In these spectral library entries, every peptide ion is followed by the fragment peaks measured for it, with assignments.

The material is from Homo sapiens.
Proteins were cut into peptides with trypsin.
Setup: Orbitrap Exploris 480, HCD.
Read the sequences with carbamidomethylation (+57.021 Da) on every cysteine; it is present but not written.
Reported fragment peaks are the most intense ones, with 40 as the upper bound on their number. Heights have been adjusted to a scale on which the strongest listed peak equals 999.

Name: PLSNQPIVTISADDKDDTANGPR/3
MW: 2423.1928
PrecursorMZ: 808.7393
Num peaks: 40
129.102 58
183.149 669 a2
202.082 53 int SN
211.144 360 b2
213.033 334
227.291 422
227.299 766
298.176 92 b3
330.141 92 int SNQ
393.250 61
412.219 86 b4
487.238 83 y9^2+
523.251 151 b5-NH3
540.277 234 b5
544.751 64 y10^2+
615.321 87 y6
637.783 62 y12^2+
681.299 78 y13^2+
681.801 110 y13^2+ 13C
702.362 52
702.862 398
755.645 54
758.530 55
788.365 67 y15^2+
802.733 86 p-H2O^3+
803.067 398 p-NH3^3+
837.901 108 y16^2+
838.400 131 y16^2+ 13C
845.373 111 y8
942.967 727 y18^2+
943.469 999 y18^2+ 13C
973.470 98 y9
998.488 111 y19-NH3^2+
1007.499 69
1064.016 53 y20^2+
1064.519 146
1088.494 67 y10
1099.026 120 y21-NH3^2+
1107.533 496 y21^2+
1164.076 157 y22^2+
Estimated probability: 99%

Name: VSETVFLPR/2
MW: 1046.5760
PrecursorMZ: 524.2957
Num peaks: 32
120.081 103 imm. F
144.196 38
159.113 61 a2
162.488 46
164.523 40
169.240 38
169.701 49
173.129 47
193.619 45
202.107 189
213.033 72
213.160 68
227.293 999
227.301 491
231.098 60
247.108 65
272.172 76 y2
274.199 39
302.047 42
366.032 44
375.840 41
385.255 65 y3
425.390 40
489.276 58
532.324 312 y4
582.637 43
631.392 170 y5
732.440 231 y6
861.482 120 y7
948.517 231 y8
963.506 49
1156.905 48
Estimated probability: 99%

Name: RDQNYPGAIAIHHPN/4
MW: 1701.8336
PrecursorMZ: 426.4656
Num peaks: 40
136.076 999 imm. Y
155.081 114 int PG
175.119 43
226.119 206 int PGA
227.294 159
230.114 287 y2
272.135 94 b2
275.125 78 int HH
299.124 42
308.130 96
311.208 84
316.643 65
322.187 40 int AIH
336.203 112
339.203 65 int PGAI
342.854 45 y10^3+
367.172 53 y3
388.209 45 int IHH
400.194 183 b3
402.246 86
410.240 74 int PGAIA
459.246 65 int AIHH
465.251 98 y9^2+
486.242 147 a4
501.314 200
504.231 53 y4
513.777 259 y10^2+
514.237 879 b4
547.298 38
548.303 39
600.382 50
649.306 70 a5
660.382 63
676.341 80
677.300 63 b5
677.344 101
688.352 136 y6
797.442 61
801.436 46 y7
929.495 68 y9
Estimated probability: 99%